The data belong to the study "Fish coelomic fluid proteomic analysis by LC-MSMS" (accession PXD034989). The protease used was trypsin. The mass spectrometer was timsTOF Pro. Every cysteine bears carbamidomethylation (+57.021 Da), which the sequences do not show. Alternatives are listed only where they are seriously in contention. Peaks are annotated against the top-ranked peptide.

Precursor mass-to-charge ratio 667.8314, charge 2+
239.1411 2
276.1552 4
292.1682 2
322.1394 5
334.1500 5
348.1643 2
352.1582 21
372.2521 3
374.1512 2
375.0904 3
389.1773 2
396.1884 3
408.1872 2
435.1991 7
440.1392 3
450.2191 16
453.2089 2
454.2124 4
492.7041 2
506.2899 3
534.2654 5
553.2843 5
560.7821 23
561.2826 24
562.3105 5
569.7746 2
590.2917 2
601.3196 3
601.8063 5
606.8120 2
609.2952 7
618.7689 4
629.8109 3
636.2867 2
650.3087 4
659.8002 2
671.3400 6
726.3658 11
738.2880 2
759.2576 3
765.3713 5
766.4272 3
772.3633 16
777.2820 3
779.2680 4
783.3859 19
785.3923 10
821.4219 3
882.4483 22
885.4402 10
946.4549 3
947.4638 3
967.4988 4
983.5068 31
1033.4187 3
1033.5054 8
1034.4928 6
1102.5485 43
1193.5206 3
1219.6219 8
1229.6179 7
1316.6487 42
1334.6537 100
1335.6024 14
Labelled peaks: {"y2 +EK": 276.1552, "y4 +SS": 450.2191, "y6 +YL": 726.3658, "y7 +G": 783.3859, "y8 +V": 882.4483, "y9 +T": 983.5068, "y10^2 +H": 560.7821, "y11 +V": 1219.6219, "b3 +DVH": 352.1582, "b4 +T": 453.2089, "b6 +VG": 609.2952, "b7 +Y": 772.3633, "b8 +L": 885.4402, "y7-H2O": 765.3713, "y10-H2O": 1102.5485, "y11-H2O^2": 601.3196, "y11-NH3^2": 601.8063, "b3-H2O": 334.1500, "b4-H2O": 435.1991, "b5-H2O": 534.2654, "parent": 1334.6537, "y10^2+i": 561.2826}
Suggested sequence: DVHTVGYLSSEK (almost certain, 99%)
Modified residues: none
Formula: C58H91N15O21
Precursor mass error: -2.4 ppm
Intensity explained: 66%
Source protein: Moesin-like isoform X1 (LOC113091339, A0A6P6NVC3)
Position in protein: 140-151
Measured neutral mass: 1333.648 Da